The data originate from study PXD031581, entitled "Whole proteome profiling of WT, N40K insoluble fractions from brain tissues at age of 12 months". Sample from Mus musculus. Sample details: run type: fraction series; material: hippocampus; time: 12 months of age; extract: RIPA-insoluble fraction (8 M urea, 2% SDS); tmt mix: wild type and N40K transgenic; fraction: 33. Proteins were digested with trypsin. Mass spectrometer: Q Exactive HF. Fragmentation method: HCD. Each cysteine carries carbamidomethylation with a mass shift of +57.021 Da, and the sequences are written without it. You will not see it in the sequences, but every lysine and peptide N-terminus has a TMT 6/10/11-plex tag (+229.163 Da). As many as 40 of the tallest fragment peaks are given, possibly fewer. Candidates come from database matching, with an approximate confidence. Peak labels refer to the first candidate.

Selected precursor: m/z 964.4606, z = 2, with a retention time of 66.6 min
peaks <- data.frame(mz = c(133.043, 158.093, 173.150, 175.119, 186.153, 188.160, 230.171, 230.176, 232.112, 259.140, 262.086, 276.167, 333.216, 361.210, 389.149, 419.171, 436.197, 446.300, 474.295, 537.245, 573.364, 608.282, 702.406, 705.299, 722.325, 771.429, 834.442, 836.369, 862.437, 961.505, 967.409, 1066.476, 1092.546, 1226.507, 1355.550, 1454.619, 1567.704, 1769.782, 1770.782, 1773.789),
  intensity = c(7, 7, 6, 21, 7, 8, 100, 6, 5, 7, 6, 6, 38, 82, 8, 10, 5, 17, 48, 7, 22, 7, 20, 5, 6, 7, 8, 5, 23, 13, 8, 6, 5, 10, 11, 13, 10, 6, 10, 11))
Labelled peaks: immonium C(cam) 133.043; y1-NH3 158.093; y1 175.119; tag ion 230.171; y2-NH3 259.140; int TC 262.086; y2 276.167; a1 333.216; b1 361.210; int VEC 389.149; y3-NH3 419.171; y3 436.197; a2 446.300; b2 474.295; y4 537.245; b3 573.364; y5 608.282; b4 702.406; y6-NH3 705.299; y6 722.325; a5 834.442; y7 836.369; b5 862.437; b6 961.505; y8 967.409; y9 1066.476; b7 1092.546; y10 1226.507; y11 1355.550; y12 1454.619; y13 1567.704
Suggested sequence: MIVECVMNNATCTR
Probability: 0.99
Chemical formula: C74[13C]4H135N22[15N]O25S4
Monoisotopic mass: 1926.8987 Da
Cleavages seen: 13 of 13
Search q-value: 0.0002
Protein match: Fatty acid-binding protein 5 (Fabp5, Q05816)
Observed mass: 1926.907 Da